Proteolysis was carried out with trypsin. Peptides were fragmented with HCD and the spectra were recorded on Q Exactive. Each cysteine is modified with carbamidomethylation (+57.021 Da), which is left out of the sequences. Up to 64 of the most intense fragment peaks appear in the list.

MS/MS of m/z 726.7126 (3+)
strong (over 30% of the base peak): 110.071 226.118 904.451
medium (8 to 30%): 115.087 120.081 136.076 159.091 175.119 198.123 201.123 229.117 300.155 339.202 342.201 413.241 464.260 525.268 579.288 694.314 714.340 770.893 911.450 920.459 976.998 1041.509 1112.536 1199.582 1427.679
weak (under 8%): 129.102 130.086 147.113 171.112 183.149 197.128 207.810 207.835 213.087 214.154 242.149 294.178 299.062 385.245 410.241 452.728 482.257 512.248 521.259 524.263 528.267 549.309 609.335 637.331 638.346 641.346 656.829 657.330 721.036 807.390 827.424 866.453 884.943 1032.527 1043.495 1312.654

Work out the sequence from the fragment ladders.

The precursor appears at m/z 726.7126 with charge 3+; its neutral mass is 2177.116 Da.

Here is the y series, read from the C-terminus and starting from water plus a proton (19.018):
y1 175.119: +156.101 = R
y(n) 464.260: +289.141 = a stretch of undetermined residues
y(n) 579.288: +115.028 = D
y(n) 694.314: +115.026 = D
y(n) 807.390: +113.076 = L/I
y(n) 904.451: +97.061 = P
y(n) 1041.509: +137.058 = H
y(n) 1112.536: +71.027 = A
y(n) 1199.582: +87.046 = S
y(n) 1312.654: +113.072 = L/I
y(n) 1427.679: +115.025 = D
Remaining mass between the last y ion and MH+: 750.44 = a stretch of undetermined residues

We read the b series from the N-terminus, starting from a proton (1.007):
b2 226.118: +225.111 = maybe P + Q; order not shown
b3 339.202: +113.084 = L/I
b4 410.241: +71.039 = A
b5 525.268: +115.027 = D
b6 638.346: +113.078 = L/I
b8 866.453: +228.107 = maybe D + L/I, or E + V, or M + P; order not shown

The complement of y 1427.679 lies 113.11 from b 638.346: L/I

What the steps support is {225.111}LADLLDLSAHPLDD{289.141}R; they leave the rest open. Leu and Ile weigh the same, so both are written L.

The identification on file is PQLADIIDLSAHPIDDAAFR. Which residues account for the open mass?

225.111 = PQ (calculated 225.111)
289.141 = AAF (calculated 289.143)
Peptide mass: 2177.112 Da (calculated).

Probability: 99%
Peak labels: immonium H at 110.071, immonium F at 120.081, y1+ at 175.119, a2+ at 198.123, internal LS at 201.123, internal QL-CO at 214.154, b2+ at 226.118, internal DI at 229.117, internal QL at 242.149, internal LAD at 300.155, b3+ at 339.202, internal DII at 342.201, b4+ at 410.241, internal LADI at 413.241, y8++ at 452.728, y4+ at 464.260, y9-H2O++ at 512.248, y9++ at 521.259, b5+ at 525.268, y5+ at 579.288, b6+ at 638.346, y12++ at 656.829, y12++ isotope at 657.330, y6+ at 694.314, y13++ at 714.340, parent-NH3+++ at 721.036, y14++ at 770.893, y7+ at 807.390, y15++ at 827.424, b8+ at 866.453, y16++ at 884.943, y8+ at 904.451, y17-H2O++ at 911.450, y17++ at 920.459, y18++ at 976.998, y19-NH3++ at 1032.527, y9+ at 1041.509, y10+ at 1112.536, y11+ at 1199.582, y12+ at 1312.654, y13+ at 1427.679